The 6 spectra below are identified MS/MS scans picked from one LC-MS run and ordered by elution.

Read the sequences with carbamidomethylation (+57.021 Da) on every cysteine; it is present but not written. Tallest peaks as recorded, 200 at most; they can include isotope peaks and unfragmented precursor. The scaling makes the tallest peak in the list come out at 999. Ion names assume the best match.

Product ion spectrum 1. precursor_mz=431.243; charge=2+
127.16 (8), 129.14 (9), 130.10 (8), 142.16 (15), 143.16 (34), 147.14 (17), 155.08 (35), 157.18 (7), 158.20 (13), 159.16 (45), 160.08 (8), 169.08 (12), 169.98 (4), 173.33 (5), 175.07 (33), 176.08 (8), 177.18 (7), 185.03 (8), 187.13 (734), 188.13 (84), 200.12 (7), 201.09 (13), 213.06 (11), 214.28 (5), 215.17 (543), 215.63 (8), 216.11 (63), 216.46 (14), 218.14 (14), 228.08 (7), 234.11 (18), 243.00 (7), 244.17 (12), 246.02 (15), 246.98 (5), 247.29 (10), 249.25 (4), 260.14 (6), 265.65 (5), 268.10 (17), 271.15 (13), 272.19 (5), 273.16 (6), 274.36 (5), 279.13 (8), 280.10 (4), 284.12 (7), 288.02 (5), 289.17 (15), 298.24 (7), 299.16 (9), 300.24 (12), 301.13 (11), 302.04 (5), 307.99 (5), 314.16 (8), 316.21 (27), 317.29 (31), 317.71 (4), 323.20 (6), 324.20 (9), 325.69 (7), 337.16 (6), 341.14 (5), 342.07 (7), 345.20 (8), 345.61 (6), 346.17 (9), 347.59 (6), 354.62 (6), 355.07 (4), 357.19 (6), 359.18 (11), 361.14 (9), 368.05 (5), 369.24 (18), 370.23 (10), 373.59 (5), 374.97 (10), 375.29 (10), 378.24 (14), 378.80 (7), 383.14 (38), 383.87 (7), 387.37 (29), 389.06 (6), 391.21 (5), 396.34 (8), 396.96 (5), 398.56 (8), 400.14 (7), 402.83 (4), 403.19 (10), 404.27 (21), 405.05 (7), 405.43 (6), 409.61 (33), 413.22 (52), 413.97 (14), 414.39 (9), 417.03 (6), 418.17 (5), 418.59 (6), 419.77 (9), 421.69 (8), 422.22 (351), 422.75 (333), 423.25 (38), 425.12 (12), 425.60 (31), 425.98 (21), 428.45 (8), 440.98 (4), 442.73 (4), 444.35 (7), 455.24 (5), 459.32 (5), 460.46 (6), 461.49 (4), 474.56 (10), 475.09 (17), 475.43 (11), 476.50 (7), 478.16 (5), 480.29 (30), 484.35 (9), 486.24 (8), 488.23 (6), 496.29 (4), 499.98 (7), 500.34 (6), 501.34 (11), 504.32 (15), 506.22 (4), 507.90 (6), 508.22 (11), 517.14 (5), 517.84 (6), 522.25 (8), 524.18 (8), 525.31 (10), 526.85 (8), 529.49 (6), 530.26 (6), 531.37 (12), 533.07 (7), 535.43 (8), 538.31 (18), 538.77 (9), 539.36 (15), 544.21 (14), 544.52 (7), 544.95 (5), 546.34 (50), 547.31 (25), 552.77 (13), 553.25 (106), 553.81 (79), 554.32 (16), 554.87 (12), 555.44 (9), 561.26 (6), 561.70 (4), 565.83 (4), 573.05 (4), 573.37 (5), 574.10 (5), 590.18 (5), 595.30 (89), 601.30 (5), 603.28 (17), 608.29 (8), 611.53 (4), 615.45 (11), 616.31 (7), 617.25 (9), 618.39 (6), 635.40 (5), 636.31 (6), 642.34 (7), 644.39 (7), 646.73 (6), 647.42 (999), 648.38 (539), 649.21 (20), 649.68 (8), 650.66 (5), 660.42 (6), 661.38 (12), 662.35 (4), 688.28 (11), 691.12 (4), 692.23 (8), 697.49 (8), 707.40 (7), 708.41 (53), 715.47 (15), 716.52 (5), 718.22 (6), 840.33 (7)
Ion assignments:
mz,ion
647.42,y6
187.13,a2
215.17,b2
648.38,y6 isotope
422.22,precursor-H2O 2+
546.34,y5
159.16,imm. W
387.37,b4
316.21,b3
Top candidate: TITAWAAK
Certainty: 99%
PTMs: none
Molecular formula: C40H64N10O11
Matched intensity: 56%
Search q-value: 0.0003
From protein: Enoyl reductase (ER) domain-containing protein (AB1Y20_001102, A0AB34KB08)
Residues the ladder does not order: T1-I2, W5-K8

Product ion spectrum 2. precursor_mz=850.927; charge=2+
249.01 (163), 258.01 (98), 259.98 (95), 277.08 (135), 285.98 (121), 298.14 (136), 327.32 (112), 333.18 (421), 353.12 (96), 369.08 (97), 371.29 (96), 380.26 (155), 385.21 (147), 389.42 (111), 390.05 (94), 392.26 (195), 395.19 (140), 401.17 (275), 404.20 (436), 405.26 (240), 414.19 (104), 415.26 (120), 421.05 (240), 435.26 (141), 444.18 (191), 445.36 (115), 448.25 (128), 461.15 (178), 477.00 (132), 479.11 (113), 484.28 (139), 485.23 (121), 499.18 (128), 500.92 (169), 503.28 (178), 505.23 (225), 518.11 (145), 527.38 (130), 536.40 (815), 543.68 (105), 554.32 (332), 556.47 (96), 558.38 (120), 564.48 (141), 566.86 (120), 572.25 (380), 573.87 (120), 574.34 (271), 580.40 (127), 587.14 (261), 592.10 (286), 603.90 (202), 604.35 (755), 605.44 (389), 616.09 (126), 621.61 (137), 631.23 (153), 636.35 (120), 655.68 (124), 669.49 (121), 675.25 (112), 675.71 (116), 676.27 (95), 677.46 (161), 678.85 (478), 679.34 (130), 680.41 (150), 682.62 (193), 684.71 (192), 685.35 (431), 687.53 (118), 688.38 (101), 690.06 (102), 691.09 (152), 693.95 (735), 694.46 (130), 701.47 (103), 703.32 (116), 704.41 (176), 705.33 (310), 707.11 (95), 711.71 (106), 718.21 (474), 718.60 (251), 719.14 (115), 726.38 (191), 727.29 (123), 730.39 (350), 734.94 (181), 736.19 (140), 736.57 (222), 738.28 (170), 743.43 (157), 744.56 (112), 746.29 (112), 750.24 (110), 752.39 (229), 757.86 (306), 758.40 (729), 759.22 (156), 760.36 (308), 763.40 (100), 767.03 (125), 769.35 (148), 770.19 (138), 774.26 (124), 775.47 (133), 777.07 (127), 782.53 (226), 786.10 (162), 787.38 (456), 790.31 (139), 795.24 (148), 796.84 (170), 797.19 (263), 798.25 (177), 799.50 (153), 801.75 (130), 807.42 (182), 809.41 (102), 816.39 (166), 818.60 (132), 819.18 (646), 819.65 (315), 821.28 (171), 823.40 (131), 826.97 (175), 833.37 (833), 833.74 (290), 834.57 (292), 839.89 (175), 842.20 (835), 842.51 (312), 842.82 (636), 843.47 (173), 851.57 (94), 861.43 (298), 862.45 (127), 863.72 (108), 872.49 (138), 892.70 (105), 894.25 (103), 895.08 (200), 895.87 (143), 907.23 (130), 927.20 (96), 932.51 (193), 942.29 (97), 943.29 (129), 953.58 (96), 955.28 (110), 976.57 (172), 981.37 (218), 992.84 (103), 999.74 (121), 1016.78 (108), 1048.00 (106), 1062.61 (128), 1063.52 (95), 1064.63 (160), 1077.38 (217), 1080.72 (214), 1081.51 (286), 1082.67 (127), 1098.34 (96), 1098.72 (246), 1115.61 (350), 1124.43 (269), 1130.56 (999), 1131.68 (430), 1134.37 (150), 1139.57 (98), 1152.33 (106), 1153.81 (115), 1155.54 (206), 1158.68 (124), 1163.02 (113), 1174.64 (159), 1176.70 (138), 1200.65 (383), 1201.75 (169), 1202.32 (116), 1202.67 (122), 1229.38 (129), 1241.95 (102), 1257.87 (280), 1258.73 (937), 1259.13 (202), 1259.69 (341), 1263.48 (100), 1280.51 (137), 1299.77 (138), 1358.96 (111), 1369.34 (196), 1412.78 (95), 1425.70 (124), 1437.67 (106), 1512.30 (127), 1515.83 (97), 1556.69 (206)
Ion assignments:
mz,ion
842.20,precursor-H2O 2+
604.35,y6
404.20,y4
333.18,y3
605.44,y6 isotope
1200.65,y12
757.86,y15 2+
861.43,y9
444.18,b4
726.38,b7
1201.75,y12 isotope
484.28,b5-NH3
298.14,b3-H2O
862.45,y9 isotope
703.32,y7
Top candidate: SVEQGPQNSAVSLAASR
Certainty: 99%
PTMs: none
Molecular formula: C69H117N23O27
Matched intensity: 12%
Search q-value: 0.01
From protein: Uncharacterized protein (AB1Y20_009323, A0AB34K449)
Residues the ladder does not order: S1-V2, E3-Q4, P6-Q7, S9-A10, S12-L13, A15-R17

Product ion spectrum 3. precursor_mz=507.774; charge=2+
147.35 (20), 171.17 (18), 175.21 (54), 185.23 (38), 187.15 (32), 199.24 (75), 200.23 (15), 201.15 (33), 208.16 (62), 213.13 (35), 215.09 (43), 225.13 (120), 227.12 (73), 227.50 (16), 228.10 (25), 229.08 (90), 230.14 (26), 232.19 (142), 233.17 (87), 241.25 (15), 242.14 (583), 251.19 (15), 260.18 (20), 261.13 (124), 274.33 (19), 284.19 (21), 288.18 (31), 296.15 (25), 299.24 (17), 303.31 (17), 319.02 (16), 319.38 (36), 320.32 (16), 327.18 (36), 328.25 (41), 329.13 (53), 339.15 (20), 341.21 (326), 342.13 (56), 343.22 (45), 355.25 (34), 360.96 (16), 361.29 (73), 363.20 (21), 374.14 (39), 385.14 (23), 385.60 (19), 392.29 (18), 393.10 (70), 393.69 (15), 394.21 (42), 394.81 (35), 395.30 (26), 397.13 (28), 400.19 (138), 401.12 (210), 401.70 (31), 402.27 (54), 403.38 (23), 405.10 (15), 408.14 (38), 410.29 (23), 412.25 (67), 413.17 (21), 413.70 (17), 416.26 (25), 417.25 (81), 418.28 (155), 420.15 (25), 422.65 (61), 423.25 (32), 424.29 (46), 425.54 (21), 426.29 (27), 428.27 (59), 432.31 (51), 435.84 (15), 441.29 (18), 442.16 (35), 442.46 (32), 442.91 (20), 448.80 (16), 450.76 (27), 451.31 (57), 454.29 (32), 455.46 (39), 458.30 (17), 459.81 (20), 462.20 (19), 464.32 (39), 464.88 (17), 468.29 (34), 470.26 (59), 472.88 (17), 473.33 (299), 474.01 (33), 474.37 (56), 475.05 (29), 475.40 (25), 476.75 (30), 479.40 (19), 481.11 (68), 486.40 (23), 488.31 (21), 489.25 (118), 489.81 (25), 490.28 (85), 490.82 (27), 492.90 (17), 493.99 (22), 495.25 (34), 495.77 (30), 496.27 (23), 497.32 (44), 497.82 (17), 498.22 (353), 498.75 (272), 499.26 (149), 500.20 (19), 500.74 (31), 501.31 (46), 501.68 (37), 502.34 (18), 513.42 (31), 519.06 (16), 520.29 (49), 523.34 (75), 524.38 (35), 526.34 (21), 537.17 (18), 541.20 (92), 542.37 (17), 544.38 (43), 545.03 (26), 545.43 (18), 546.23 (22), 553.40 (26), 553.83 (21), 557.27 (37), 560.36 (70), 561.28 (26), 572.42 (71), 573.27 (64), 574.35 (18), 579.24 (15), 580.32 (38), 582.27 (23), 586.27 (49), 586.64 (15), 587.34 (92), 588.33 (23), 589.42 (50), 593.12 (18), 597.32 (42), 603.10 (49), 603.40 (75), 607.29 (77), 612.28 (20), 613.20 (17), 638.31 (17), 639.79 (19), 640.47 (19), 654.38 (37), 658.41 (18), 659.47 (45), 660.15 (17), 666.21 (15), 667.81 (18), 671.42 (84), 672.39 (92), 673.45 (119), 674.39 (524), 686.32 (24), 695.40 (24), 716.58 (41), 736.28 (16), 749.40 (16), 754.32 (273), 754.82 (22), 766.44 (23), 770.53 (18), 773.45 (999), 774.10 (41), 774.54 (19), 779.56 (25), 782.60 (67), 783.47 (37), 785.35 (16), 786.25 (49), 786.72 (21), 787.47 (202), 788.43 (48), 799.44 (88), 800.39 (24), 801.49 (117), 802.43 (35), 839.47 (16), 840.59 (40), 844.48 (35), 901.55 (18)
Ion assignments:
mz,ion
773.45,y7
242.14,b2
674.39,y6
341.21,b3
498.75,precursor-H2O 2+
418.28,y3
232.19,y2
400.19,y3-H2O
225.13,b2-NH3
489.25,y4
412.25,b4
175.21,y1
580.32,b6-NH3
766.44,b7-NH3
413.17,b4 isotope
526.34,b5
Top candidate: LQVANAWGR
Certainty: 99%
PTMs: none
Molecular formula: C45H71N15O12
Matched intensity: 31%
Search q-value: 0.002
From protein: Fibronectin type-III domain-containing protein (AB1Y20_008477, A0AB34ITZ6)
Residues the ladder does not order: L1-Q2

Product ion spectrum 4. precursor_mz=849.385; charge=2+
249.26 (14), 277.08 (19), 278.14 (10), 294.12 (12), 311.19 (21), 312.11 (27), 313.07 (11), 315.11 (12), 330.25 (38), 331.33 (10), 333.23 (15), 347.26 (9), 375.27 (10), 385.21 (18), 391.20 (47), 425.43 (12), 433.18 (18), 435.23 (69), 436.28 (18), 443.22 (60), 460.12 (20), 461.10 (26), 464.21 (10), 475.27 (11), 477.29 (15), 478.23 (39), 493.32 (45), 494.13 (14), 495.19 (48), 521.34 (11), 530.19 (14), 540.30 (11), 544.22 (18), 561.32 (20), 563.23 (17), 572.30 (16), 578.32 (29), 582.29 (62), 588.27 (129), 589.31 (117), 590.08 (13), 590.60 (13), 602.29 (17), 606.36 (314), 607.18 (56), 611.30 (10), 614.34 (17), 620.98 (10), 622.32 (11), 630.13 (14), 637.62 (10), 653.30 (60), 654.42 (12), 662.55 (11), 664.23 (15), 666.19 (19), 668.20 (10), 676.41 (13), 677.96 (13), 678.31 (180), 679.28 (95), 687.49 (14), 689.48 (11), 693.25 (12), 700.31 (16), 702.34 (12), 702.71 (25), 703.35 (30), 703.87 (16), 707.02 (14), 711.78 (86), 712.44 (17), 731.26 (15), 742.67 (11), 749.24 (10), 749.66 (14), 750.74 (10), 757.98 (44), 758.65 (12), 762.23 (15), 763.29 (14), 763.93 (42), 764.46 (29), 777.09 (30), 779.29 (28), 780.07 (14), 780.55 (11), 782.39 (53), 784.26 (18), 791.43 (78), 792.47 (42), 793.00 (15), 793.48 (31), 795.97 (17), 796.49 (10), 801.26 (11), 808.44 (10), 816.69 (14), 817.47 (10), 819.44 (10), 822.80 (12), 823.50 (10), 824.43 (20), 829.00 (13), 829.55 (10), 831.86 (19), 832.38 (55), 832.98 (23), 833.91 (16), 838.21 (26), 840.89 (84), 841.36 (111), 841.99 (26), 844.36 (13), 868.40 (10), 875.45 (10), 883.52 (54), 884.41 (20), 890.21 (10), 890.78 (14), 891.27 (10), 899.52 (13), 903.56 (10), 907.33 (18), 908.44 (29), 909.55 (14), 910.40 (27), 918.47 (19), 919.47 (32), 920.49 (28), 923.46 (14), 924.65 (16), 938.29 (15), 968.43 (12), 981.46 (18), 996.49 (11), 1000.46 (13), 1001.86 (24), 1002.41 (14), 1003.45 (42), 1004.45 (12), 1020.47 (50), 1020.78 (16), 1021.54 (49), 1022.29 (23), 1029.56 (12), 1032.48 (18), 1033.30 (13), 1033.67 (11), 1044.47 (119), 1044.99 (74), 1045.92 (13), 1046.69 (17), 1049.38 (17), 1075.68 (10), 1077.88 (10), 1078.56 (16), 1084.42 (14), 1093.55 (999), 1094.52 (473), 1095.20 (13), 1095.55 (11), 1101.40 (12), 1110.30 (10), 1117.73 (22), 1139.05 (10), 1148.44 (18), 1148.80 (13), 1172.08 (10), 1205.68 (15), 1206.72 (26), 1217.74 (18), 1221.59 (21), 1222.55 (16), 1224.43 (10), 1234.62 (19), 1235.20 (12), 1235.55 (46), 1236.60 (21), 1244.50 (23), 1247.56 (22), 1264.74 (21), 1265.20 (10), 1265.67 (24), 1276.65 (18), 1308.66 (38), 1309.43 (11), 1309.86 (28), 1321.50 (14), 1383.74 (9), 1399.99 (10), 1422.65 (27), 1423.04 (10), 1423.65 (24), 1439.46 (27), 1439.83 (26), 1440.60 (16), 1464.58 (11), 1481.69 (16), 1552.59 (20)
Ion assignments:
mz,ion
678.31,y6
841.36,precursor-NH3 2+
679.28,y6 isotope
791.43,y7
1020.47,b9
493.32,y4
1003.45,b9-NH3
792.47,y7 isotope
919.47,y8
779.29,b7
494.13,y4 isotope
1004.45,b9-NH3 isotope
Top candidate: MQGFSDLQIGQCTGR
Certainty: 90%
PTMs: only the fixed ones
Molecular formula: C69H112N22O24S2
Matched intensity: 11%
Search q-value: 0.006
From protein: Carbamoyl-phosphate synthase (glutamine-hydrolyzing) (AB1Y20_015083, A0AB34JXG6)
Residues the ladder does not order: M1-L7, G10-Q11, C12-R15

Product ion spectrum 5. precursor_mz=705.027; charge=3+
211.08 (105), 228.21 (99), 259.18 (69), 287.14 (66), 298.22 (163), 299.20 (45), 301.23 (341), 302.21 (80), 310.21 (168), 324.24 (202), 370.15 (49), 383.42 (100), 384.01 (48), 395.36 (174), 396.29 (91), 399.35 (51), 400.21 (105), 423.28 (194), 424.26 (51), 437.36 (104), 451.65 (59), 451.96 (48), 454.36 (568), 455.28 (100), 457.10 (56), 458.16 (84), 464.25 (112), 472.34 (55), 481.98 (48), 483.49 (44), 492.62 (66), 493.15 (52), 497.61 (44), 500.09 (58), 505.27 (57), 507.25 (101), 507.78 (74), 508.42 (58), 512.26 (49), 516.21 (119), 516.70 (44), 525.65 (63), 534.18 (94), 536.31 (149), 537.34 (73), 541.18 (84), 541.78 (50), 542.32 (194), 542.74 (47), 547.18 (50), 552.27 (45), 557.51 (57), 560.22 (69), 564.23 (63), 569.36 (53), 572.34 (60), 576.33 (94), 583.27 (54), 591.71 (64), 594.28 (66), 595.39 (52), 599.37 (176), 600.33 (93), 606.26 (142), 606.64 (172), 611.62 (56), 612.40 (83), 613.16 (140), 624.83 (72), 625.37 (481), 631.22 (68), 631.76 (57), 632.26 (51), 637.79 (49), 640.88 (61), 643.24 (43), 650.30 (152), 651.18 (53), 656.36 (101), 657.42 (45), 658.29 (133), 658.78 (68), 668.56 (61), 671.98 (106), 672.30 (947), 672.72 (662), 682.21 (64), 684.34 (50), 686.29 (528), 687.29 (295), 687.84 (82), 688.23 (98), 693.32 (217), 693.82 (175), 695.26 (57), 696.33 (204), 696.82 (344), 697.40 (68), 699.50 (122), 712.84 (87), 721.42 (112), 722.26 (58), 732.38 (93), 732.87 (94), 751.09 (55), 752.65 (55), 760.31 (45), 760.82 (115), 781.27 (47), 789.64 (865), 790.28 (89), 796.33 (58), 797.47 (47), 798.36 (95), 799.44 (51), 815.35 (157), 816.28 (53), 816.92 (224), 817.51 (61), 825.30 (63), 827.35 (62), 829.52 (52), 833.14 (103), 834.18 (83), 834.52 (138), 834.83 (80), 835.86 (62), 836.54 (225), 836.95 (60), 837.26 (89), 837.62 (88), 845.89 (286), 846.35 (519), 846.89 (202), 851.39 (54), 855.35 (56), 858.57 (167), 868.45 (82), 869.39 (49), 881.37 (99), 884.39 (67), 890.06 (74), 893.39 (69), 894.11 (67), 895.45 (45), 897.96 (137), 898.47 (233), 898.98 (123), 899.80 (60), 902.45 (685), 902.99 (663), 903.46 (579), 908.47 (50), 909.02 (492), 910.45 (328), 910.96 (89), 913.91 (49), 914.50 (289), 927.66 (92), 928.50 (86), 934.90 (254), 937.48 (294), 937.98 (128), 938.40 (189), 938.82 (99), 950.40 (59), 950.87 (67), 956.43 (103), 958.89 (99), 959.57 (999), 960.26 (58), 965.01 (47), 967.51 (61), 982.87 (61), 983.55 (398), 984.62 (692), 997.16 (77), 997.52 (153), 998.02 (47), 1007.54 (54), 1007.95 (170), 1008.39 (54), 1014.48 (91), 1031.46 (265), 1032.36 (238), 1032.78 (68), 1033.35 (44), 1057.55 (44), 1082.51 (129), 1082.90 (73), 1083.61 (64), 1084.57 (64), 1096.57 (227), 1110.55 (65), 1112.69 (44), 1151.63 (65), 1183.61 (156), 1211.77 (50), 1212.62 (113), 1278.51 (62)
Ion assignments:
mz,ion
672.30,y18 3+
789.64,y14 2+
902.45,y8
686.29,y6
846.35,y15 2+
983.55,b9
687.29,y6 isotope
1031.46,y9
836.54,b8
423.28,b4
599.37,y5
606.64,b11 2+
310.21,b3
815.35,y7
650.30,b6 or b12 2+
536.31,b5
1082.51,b10
516.21,y9 2+
383.42,y3
228.21,y2-H2O
958.89,y17 2+
798.36,y7-NH3
600.33,y5 isotope
732.38,y13 2+
816.28,y7 isotope
799.44,y7-NH3 isotope
424.26,b4 isotope
1211.77,b11
512.26,y4
Top candidate: VPLLINGEFVESESSEHVK
Certainty: 99%
PTMs: none
Molecular formula: C94H149N23O32
Matched intensity: 25%
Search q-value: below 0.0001
From protein: methylmalonate-semialdehyde dehydrogenase (CoA acylating) (AB1Y20_006034, A0AB34J4L3)
Residues the ladder does not order: G7-E8, H17-K19

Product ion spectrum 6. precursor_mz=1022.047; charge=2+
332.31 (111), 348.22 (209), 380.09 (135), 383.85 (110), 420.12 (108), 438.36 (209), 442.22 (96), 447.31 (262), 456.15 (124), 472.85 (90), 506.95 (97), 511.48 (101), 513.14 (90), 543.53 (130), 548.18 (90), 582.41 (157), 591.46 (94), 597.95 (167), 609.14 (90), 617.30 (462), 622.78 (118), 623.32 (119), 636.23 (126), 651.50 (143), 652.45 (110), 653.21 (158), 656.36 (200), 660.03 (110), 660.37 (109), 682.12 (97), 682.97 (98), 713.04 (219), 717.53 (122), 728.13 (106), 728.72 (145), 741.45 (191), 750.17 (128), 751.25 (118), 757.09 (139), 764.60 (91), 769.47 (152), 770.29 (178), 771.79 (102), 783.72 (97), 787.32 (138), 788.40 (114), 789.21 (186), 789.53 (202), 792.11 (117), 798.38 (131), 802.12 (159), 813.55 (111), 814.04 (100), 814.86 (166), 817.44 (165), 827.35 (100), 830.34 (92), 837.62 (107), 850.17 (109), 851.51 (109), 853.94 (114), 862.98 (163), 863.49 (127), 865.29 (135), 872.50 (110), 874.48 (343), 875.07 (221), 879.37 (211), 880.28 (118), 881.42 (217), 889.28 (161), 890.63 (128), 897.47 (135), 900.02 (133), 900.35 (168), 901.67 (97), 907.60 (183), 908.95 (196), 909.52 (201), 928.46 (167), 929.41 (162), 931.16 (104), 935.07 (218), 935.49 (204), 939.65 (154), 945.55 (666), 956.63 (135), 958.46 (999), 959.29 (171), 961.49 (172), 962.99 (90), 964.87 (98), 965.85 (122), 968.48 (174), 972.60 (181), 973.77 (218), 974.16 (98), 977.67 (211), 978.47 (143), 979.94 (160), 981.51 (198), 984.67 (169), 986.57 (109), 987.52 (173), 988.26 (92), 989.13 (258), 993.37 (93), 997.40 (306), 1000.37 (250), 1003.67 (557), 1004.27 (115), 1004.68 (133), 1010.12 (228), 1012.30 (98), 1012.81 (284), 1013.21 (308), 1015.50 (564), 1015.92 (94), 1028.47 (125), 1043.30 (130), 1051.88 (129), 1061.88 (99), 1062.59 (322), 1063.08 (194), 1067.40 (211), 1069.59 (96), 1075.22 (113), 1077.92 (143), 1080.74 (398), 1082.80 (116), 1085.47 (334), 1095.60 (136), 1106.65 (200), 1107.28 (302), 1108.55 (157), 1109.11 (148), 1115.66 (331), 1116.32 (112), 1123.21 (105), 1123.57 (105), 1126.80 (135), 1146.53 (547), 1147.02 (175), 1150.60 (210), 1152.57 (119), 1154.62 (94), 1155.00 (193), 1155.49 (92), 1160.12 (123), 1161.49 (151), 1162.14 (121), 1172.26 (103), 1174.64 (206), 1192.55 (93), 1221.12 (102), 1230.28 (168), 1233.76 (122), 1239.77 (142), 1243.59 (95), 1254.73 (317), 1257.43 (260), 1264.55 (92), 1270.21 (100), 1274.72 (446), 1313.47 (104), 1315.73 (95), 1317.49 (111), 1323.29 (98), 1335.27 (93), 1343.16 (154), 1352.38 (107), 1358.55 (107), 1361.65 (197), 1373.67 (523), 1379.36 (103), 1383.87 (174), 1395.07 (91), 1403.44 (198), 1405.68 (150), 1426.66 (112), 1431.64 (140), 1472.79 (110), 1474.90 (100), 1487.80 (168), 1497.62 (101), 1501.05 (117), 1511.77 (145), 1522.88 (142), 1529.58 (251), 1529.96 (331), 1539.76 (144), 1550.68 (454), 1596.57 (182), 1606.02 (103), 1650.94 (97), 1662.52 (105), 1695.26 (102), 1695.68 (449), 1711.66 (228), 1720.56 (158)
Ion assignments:
mz,ion
945.55,y10
1373.67,y14
1115.66,y12
1529.96,y16
1254.73,b13
1013.21,precursor-H2O 2+
789.53,y8
1383.87,b14
928.46,b9 or y10-NH3
332.31,y4
1472.79,y15
660.37,y7
Top candidate: ITSIVGVEEGLGVESLQGAGK
Certainty: 90%
PTMs: none
Molecular formula: C88H151N23O32
Matched intensity: 10%
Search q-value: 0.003
From protein: Acetyl-CoA carboxylase (AB1Y20_000719, A0AB34K683)
Residues the ladder does not order: I1-V5, G10-L11, G12-V13, S15-Q17, G18-K21

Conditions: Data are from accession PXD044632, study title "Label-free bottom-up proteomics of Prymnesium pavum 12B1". The analysed material came from Prymnesium parvum. Bottom-up label-free proteomics of the haptophyte alga Prymnesium parvum strain 12B1, aimed at finding tryptic peptides that confirm expression of the putative giant PKZILLA polyketide synthase proteins. One cell pellet was digested and injected three times as technical replicates. Experimental condition: strain: 12B1; material: lyophilized cell pellet; extract: tryptic peptides (urea/SDS lysate). Proteolytic enzyme: trypsin. Fragmentation was carried out by CID, with Orbitrap Fusion as the instrument. Fragment m/z values are accurate only to about 0.5.